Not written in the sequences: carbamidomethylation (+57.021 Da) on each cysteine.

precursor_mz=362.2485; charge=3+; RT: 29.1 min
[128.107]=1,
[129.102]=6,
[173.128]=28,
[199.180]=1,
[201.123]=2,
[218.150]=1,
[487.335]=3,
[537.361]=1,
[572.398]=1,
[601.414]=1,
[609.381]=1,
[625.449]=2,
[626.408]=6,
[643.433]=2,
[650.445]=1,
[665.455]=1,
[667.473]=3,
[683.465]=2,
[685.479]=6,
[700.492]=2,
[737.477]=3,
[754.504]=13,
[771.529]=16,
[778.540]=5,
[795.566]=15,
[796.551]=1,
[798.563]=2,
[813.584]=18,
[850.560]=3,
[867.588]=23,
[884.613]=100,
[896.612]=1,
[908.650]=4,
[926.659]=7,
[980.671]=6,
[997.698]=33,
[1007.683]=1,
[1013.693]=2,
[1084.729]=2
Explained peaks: y2 218.150, y4 487.335, y5 643.433, y6 771.529, y7 884.613, y8 997.698, b2 201.123, b7 867.588, y5-NH3 626.408, y6-NH3 754.504, y8-NH3 980.671, b7-NH3 850.560, a2 173.128, precursor 1084.729
First choice: SLLKRLRKA (confidence 98%)
PTMs: none
Formula: C48H93N17O11
Mass error: -0.3 ppm
Explained intensity: 72%
Backbone bonds with an ion: 6 of 8
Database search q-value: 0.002
Source protein: Small ribosomal subunit protein uS19 (RPS15, P62841)
Residues the ladder does not order: L6-R7, K8-A9

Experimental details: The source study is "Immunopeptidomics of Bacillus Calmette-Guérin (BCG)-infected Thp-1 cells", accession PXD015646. Digestion protocol: none (no protease). The instrument was Orbitrap Fusion Lumos.